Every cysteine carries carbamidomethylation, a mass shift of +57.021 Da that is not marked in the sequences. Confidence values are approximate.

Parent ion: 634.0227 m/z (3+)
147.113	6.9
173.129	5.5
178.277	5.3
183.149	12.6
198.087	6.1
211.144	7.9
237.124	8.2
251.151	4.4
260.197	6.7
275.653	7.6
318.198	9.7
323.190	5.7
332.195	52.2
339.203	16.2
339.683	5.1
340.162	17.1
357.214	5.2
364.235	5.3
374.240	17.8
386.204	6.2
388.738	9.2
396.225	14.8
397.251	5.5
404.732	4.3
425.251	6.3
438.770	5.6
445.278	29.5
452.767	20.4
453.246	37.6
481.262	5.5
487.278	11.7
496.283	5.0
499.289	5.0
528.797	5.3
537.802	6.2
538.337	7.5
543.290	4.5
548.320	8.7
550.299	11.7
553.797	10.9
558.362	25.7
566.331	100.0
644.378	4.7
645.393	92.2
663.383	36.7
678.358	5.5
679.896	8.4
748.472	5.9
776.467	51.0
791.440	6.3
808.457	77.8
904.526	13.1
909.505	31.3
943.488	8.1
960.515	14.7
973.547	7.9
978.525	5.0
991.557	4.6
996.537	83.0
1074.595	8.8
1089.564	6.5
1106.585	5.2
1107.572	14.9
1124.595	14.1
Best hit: TTHLLPIQSTYSLANIK
Confidence: 99%
Other possibilities: none found
Mods: none | Formula: C86H142N22O26 | Monoisotopic mass: 1899.0466 Da | Mass error: -0.2 ppm | Bonds covered: 14 of 16 | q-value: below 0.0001 | Protein match: NK-tumor recognition protein (NKTR, P30414) | Protein positions: 640-656 | Taxon: Homo sapiens | Observed mass: 1899.046 Da
Peaks accounted for: y1 at 147.11; int LP-CO at 183.15; int LP at 211.14; int HL at 251.15; y2 at 260.20; b6-H2O++ at 323.19; b6++ at 332.20; int PIQ at 339.20; b3 at 340.16; y3-NH3 at 357.21; int HLL at 364.24; y3 at 374.24; int SLAN at 386.20; b7++ at 388.74; y7++ at 404.73; a4 at 425.25; y4 at 445.28; b8++ at 452.77; b4 at 453.25; b9-H2O++ at 487.28; b9++ at 496.28; b10-H2O++ at 537.80; a5 at 538.34; b5-H2O at 548.32; y10-H2O++ at 553.80; y5 at 558.36; b5 at 566.33; y6 at 645.39; b6 at 663.38; a7 at 748.47; b7 at 776.47; y7 at 808.46; b8 at 904.53; y8 at 909.51; b9-H2O at 973.55; y9-H2O at 978.53; b9 at 991.56; y9 at 996.54; b10-H2O at 1074.60; y10-H2O at 1106.59; y10-NH3 at 1107.57; y10 at 1124.60

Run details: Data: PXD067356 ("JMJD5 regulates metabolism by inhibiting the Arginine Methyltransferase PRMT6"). The study's record names Homo sapiens and Mus musculus. Sample conditions: genotype: JMJD5 catalytically dead mutant. The protein sample was treated with trypsin for digestion. Spectra were acquired by HCD fragmentation; the instrument was Orbitrap Fusion Lumos.